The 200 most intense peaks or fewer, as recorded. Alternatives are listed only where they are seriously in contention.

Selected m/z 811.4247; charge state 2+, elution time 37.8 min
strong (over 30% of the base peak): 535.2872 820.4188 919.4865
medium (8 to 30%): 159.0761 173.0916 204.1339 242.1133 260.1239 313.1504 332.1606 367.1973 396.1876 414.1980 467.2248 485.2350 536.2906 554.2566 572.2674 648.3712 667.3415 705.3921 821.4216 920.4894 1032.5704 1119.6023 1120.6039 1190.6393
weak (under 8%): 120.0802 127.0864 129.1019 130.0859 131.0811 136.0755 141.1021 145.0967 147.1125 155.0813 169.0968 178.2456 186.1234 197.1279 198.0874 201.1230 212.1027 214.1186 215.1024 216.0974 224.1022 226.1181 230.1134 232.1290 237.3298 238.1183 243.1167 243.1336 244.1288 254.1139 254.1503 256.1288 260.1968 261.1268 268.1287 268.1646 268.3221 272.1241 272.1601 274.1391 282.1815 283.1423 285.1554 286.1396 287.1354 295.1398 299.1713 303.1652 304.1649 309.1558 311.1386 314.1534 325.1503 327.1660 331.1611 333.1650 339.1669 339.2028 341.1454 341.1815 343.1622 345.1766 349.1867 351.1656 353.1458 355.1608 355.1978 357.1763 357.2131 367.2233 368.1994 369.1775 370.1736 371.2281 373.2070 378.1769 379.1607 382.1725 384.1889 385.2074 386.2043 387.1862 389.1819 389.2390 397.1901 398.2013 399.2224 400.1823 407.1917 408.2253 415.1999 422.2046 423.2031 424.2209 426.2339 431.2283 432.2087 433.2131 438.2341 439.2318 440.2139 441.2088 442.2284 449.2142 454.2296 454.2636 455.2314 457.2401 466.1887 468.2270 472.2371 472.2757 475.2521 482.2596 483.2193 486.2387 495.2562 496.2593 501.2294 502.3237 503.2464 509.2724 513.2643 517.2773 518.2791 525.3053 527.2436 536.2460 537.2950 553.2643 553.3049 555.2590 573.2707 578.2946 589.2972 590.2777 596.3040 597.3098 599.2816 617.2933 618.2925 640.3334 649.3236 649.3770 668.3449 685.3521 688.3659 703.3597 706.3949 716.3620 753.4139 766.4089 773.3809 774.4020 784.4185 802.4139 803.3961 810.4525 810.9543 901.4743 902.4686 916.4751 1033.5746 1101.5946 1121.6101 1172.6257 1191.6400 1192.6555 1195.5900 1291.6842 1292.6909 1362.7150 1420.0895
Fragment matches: [(535.29, "y5"), (919.49, "y9"), (820.42, "y8"), (242.11, "b3-H2O"), (367.20, "y3"), (313.15, "b4-H2O"), (705.39, "y7"), (536.29, "y5 isotope"), (1119.60, "y11"), (920.49, "y9 isotope"), (260.12, "b3"), (821.42, "y8 isotope"), (414.20, "b5-H2O"), (204.13, "y2"), (485.24, "b6-H2O"), (1120.60, "y11 isotope"), (1190.64, "y12"), (159.08, "b2"), (1032.57, "y10"), (173.09, "internal-AT"), (332.16, "internal-PAY"), (648.37, "y6"), (572.27, "b7-H2O"), (1291.68, "y13"), (1191.64, "y12 isotope"), (256.13, "internal-TAT-H2O"), (331.16, "b4"), (169.10, "internal-PA"), (706.39, "y7 isotope"), (389.18, "internal-PAYG"), (438.23, "y4"), (129.10, "y1-H2O"), (1033.57, "y10 isotope"), (186.12, "y2-H2O"), (503.25, "b6"), (432.21, "b5"), (147.11, "y1"), (226.12, "internal-ATA-H2O"), (1292.69, "y13 isotope"), (286.14, "internal-N(deam)GL"), (155.08, "internal-AT-H2O"), (368.20, "y3 isotope"), (274.14, "internal-TAT"), (131.08, "a2"), (685.35, "b8-H2O"), (802.41, "parent-H2O++"), (590.28, "b7"), (215.10, "internal-VN(deam)"), (145.10, "internal-AT-CO"), (136.08, "Y immonium"), (1362.72, "y14"), (803.40, "y8-NH3"), (345.18, "internal-ATAT"), (486.24, "b6-H2O isotope"), (371.23, "internal-ASIV"), (244.13, "internal-ATA"), (1101.59, "y11-H2O"), (339.20, "internal-GLPA"), (688.37, "y7-NH3"), (243.12, "b3-H2O isotope"), (784.42, "b9-H2O"), (349.19, "y3-H2O"), (141.10, "internal-PA-CO"), (272.16, "internal-ASI"), (130.09, "y1-NH3"), (201.12, "internal-SI"), (415.20, "b5-H2O isotope"), (314.15, "b4-H2O isotope"), (649.38, "y6 isotope"), (268.16, "internal-GLP"), (303.17, "a4"), (254.15, "internal-ASI-H2O"), (261.13, "b3 isotope"), (475.25, "a6"), (433.21, "b5 isotope"), (385.21, "internal-IVN(deam)G"), (333.17, "internal-PAY isotope"), (373.21, "internal-TASI"), (537.30, "y5 2nd isotope"), (1121.61, "y11 2nd isotope"), (703.36, "b8"), (232.13, "a3"), (1172.63, "y12-H2O"), (573.27, "b7-H2O isotope"), (282.18, "internal-LPA"), (272.12, "internal-VN(deam)G")]
Ranking:
#1 SATATASIVN(deam)GLPAYGK	firm
Modified residues: deamidation on N10
Calculated mass: 1620.8359 Da
Explained intensity: 71%
Cleavages seen: 15 of 16
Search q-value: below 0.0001

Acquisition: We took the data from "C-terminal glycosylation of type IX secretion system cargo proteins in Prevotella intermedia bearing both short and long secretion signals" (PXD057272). The analysed material came from Prevotella intermedia ATCC 25611 = DSM 20706. Conditions of this sample: strain: ATCC 25611; medium: brain-heart infusion and tryptic soy broth with hemin, vitamin K and cysteine; time: 24 h growth. Enzymatic digestion was performed using trypsin. Spectra were acquired on Orbitrap Fusion Lumos.